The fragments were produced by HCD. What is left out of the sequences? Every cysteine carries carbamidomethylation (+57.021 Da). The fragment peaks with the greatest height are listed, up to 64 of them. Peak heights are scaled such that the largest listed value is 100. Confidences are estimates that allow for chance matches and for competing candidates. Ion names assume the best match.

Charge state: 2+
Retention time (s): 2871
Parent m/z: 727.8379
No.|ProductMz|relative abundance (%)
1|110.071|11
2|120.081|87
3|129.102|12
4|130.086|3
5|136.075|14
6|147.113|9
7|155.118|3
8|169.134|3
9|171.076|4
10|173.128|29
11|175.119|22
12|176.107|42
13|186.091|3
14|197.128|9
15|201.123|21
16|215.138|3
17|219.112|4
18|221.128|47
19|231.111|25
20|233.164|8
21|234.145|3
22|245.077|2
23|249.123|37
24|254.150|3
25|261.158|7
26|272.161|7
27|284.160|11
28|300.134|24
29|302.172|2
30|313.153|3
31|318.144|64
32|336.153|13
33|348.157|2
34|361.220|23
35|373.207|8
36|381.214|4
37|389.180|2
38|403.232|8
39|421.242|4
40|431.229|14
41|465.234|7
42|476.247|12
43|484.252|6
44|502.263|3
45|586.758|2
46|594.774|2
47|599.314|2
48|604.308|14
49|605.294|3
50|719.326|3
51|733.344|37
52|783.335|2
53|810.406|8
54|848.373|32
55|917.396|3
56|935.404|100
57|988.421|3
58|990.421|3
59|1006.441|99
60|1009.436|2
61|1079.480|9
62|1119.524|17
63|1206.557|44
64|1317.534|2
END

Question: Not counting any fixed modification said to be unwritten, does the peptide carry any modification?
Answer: No reportable modification.

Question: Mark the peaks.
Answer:
175.119: y1
361.220: y3
476.247: y4
604.308: y5
733.344: y6
848.373: y7
935.404: y8
1006.441: y9
1119.524: y10
1206.557: y11
249.123: b2
336.153: b3
917.396: y8-H2O
594.774: y11-H2O++
231.111: b2-H2O
318.144: b3-H2O
431.229: b4-H2O
502.263: b5-H2O
221.128: a2
719.326: parent-NH3++
173.128: int(SL-CO)
201.123: int(SL)
245.077: int(DE)
254.150: int(SLA-H2O)
272.161: int(SLA)
284.160: int(TSL-H2O)
302.172: int(TSL)
373.207: int(TSLA)
120.081: imm. F

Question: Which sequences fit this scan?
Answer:
1. FTSLASDEQDSVR (high, 99%)

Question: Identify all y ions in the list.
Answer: y1, y3, y4, y5, y6, y7, y8, y9, y10 and y11.

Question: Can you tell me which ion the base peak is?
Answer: The ion y8 gives the peak at m/z 935.404; it corresponds to the last 8 residues (SDEQDSVR), charge 1+.

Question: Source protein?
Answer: Serine/threonine-protein phosphatase 2A 65 kDa regulatory subunit A beta isoform (PPP2R1B, P30154), residues 221 to 233.

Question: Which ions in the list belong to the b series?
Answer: b2 and b3.